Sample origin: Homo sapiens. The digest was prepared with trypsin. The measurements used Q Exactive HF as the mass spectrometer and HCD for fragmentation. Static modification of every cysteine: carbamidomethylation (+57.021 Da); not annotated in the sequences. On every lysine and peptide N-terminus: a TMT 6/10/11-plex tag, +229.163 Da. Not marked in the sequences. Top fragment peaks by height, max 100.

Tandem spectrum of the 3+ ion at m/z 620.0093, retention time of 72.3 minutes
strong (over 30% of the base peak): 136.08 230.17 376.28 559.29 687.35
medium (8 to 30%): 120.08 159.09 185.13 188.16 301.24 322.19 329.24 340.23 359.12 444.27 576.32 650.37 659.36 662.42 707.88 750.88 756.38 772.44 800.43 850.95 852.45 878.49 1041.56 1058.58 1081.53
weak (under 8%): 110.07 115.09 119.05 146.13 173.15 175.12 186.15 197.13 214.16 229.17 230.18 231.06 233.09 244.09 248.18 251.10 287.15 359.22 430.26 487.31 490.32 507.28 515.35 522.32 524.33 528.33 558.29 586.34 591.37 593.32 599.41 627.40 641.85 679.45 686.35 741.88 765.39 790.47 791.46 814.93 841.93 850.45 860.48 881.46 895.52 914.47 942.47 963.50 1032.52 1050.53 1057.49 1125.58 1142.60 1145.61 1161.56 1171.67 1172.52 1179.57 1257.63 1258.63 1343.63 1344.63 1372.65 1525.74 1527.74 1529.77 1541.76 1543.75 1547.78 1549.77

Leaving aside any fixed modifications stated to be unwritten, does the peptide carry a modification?
Negative.

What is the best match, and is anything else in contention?
VDDQIYSEFRK
Estimated probability: 99%
Alternatives: none in contention

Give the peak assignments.
120.08 imm F
136.08 imm Y
230.17 tag ion
231.06 internal DD
233.09 internal YS-H2O
244.09 internal DQ
251.10 internal YS
301.24 a1
329.24 b1
340.23 y3^2
359.12 internal DDQ
376.28 y1
444.27 b2
515.35 y2-NH3
559.29 b3
586.34 y7^2
641.85 y8-NH3^2
650.37 y8^2
659.36 a4
662.42 y3-NH3
679.45 y3
687.35 b4
707.88 y9^2
741.88 b10^2
756.38 y10-H2O^2
765.39 y10^2
772.44 a5
791.46 y4-NH3
800.43 b5
878.49 y5-NH3
895.52 y5
963.50 b6
1032.52 b7-H2O
1041.56 y6-NH3
1050.53 b7
1058.58 y6
1161.56 b8-H2O
1171.67 y7
1179.57 b8
1529.77 y10